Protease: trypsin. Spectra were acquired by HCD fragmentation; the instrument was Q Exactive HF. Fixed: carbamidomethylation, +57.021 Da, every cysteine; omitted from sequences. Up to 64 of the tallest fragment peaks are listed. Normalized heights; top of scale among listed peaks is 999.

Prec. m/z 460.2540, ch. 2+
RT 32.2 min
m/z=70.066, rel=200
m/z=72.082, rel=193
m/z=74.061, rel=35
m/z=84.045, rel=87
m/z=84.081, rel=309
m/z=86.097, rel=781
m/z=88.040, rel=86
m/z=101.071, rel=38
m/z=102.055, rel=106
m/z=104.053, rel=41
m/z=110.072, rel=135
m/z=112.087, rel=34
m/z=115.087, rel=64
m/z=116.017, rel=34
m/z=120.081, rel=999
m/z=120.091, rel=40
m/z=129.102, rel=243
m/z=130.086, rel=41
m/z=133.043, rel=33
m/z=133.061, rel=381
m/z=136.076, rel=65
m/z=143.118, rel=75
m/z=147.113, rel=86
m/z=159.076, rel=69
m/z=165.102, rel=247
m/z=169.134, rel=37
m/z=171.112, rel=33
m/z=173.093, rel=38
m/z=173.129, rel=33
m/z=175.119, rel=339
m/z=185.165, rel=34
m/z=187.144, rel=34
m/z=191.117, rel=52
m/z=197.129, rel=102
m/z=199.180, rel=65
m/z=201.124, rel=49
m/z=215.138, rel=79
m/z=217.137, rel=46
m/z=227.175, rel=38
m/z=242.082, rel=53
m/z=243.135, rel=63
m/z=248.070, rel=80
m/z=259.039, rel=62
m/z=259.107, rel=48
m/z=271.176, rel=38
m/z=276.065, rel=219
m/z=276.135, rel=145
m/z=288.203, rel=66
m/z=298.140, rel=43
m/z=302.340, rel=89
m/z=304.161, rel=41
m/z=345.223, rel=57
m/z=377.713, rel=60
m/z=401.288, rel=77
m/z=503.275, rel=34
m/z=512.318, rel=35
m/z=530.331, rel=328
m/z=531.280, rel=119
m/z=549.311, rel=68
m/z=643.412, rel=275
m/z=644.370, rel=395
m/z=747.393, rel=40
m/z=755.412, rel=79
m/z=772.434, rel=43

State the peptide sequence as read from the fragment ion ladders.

Precursor m/z = 460.2540, charge = 2+, neutral mass = 918.493 Da.

y series from the C-terminal end, starting value H2O + H+ (19.018):
y1 175.119: +156.101 = R
y2 304.161: +129.042 = E
y4 531.280: +227.119 = a gap (could be A + R, or L/I + N, or Q + V, in either order)
y5 644.370: +113.090 = L/I
y6 772.434: +128.064 = Q
Remainder from the last y ion to MH+: 147.07 = F

So far the sequence reads FQL<227.119>ER, with masses in place of the unread parts. Leu and Ile weigh the same, so both are written L.

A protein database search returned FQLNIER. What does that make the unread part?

NI weighs 227.127, for the gap of 227.119.
Total: 918.492 Da calculated, 918.493 Da from the precursor.

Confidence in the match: 99%
Peak identities: y1 at 175.119 | y2 at 304.161 | y4 at 531.280 | y5 at 644.370 | y6 at 772.434 | b2 at 276.135 | y6-NH3 at 755.412 | y6-H2O++ at 377.713 | b2-NH3 at 259.107 | imm. E-H2O at 84.045 | imm. L/I at 86.097 | imm. Q at 101.071 | imm. E at 102.055 | imm. R-NH3 at 112.087 | imm. F at 120.081